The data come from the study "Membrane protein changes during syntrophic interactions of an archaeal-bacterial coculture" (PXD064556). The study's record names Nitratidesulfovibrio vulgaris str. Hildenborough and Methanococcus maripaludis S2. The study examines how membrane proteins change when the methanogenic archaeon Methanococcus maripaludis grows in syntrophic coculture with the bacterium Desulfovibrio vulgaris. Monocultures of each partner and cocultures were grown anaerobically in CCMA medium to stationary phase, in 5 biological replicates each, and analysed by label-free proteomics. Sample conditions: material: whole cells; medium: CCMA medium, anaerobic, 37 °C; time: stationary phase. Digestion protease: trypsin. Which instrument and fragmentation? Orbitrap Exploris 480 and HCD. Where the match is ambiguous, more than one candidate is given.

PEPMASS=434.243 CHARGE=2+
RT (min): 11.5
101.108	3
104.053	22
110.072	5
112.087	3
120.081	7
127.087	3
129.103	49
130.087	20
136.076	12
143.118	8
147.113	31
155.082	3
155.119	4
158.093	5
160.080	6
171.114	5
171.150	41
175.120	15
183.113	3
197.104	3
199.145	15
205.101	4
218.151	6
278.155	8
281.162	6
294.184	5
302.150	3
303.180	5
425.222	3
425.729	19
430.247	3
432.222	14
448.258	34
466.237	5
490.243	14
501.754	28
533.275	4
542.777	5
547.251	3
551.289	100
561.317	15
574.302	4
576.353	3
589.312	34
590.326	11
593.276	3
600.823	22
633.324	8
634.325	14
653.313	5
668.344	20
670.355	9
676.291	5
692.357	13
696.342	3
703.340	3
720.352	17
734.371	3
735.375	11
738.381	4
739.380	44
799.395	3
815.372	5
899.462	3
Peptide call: KAGYPGFK (very high)
Modified residues: none | Chemical formula: C42H62N10O10 | Monoisotopic mass: 866.4650 Da | Backbone bonds with an ion: 5 of 7 | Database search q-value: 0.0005 | Protein: Ketol-acid reductoisomerase (NADP(+)) (ilvC, Q72CA6) | Protein positions: 295-302 | Protein's organism: Nitratidesulfovibrio vulgaris | Precursor neutral mass: 866.471 Da
Peaks accounted for:
101.108	a1
120.081	immonium F
129.103	y1-H2O
130.087	y1-NH3
136.076	immonium Y
147.113	y1
183.113	b2-NH3
294.184	y2
302.150	internal PGF
425.729	precursor-NH3++
430.247	y4-H2O
448.258	y4
574.302	b6
668.344	y6
739.380	y7